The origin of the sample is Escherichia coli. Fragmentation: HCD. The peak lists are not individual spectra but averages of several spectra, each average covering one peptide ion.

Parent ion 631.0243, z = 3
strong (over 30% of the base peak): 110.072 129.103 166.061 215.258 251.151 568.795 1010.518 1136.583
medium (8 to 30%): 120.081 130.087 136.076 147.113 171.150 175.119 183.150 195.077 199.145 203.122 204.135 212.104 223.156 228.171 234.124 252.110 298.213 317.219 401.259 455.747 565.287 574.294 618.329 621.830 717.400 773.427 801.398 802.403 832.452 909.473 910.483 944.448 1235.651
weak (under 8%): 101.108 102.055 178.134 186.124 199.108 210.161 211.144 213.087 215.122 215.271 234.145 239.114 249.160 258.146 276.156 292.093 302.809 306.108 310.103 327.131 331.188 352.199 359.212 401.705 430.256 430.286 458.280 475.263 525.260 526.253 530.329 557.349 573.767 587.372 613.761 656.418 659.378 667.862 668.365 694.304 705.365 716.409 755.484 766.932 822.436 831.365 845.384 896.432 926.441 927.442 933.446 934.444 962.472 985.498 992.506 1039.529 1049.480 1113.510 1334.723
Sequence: KVMVVVVPEHGGALKGDR
Probability correct: 0.99
Molecular formula: C83H143N25O23S; Cleavages seen: 13 of 17
Matched peaks: 175.119 (y1), 475.263 (y4), 659.378 (y6), 716.409 (y7), 773.427 (y8), 910.483 (y9), 455.747 (y9(2+)), 1039.529 (y10), 1136.583 (y11), 568.795 (y11(2+)), 1235.651 (y12), 618.329 (y12(2+)), 1334.723 (y13), 667.862 (y13(2+)), 717.400 (y14(2+)), 766.932 (y15(2+)), 832.452 (y16(2+)), 228.171 (b2), 359.212 (b3), 458.280 (b4), 557.349 (b5), 656.418 (b6), 755.484 (b7), 210.161 (b2-18), 211.144 (b2-17), 101.108 (a1), 430.286 (a4), 252.110 (int(HGG)), 298.213 (int(VVV)), 102.055 (imm E), 110.072 (imm H), 668.365 (y13(2+) 13C)